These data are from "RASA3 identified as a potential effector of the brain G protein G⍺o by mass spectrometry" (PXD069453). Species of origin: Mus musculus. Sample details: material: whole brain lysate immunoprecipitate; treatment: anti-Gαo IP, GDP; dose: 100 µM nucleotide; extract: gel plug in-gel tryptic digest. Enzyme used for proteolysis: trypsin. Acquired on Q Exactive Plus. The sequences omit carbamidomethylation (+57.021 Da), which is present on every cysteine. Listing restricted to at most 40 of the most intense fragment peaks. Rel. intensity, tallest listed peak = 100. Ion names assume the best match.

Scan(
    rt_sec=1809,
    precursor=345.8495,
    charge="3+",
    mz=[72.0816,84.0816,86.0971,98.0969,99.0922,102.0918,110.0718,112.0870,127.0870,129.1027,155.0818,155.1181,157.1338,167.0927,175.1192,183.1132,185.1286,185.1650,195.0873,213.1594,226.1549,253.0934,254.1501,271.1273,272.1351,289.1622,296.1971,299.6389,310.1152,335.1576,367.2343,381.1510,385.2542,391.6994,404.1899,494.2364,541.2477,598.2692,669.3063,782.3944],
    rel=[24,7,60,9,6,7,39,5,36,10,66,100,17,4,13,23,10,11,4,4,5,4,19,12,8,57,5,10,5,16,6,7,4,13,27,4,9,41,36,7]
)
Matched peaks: y1 +R 175.12, y2 +N 289.16, y3 +D 404.19, y4 +H 541.25, y4(2+) 271.13, y5 +G 598.27, y5(2+) 299.64, y6 +A 669.31, y6(2+) 335.16, y7 +L 782.39, y7(2+) 391.70, b2 +[Delta:H(2)C(2)]-AG 155.08, b3 +V 254.15, b4 +L 367.23, y2-17 272.14, a2 127.09, a3 226.15, LA-28 internal 157.13, GH-28 internal 167.09, LA internal 185.13, VL-28 internal 185.17, GH internal 195.09, VL internal 213.16, HD internal 253.09, GHD internal 310.12, AGHD internal 381.15, V immonium 72.08, L/I immonium 86.10, H immonium 110.07, R-17 immonium 112.09
Top hit: [Delta:H(2)C(2)]-AGVLAGHDNR
Posterior probability: 0.85
Competing matches: none
Calculated mass: 1034.5257 Da; Error: +0.9 ppm; Bonds covered: 8 of 9; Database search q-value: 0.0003; Precursor neutral mass: 1034.527 Da; Order not shown by the fragments: A1-G2